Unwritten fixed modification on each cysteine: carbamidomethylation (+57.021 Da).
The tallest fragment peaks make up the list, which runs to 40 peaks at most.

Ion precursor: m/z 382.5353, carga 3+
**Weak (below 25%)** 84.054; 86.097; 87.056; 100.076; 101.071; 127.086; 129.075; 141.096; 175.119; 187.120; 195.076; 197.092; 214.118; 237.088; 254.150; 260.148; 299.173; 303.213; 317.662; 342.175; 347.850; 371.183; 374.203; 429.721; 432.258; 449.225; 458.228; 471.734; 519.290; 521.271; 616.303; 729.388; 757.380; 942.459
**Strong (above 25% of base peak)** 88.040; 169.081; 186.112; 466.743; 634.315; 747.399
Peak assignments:
y1 175.119
y2 303.213
y3 432.258
y4 519.290
y4^2+ 260.148
y5 634.315
y5^2+ 317.662
y6 747.399
y6^2+ 374.203
y8^2+ 466.743
b2 214.118
y5-H2O 616.303
y6-H2O 729.388
y7-NH3^2+ 429.721
y8-NH3^2+ 458.228
b2-NH3 197.092
a1 87.056
int. GQL 299.173
L/I immonium 86.097
D immonium 88.040
Q immonium 101.071
Best match: NVGQLDSEKR
Confidence in the match: confident, 99%
Elemental formula: C46H80N16O18; Calculated mass: 1144.5836 Da; Mass error: +0.4 ppm; Intensity explained: 51%; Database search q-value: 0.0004; Observed mass: 1144.584 Da

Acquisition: The sample was taken from Xenopus laevis. The peptides result from digestion with trypsin. MS instrument: Q Exactive.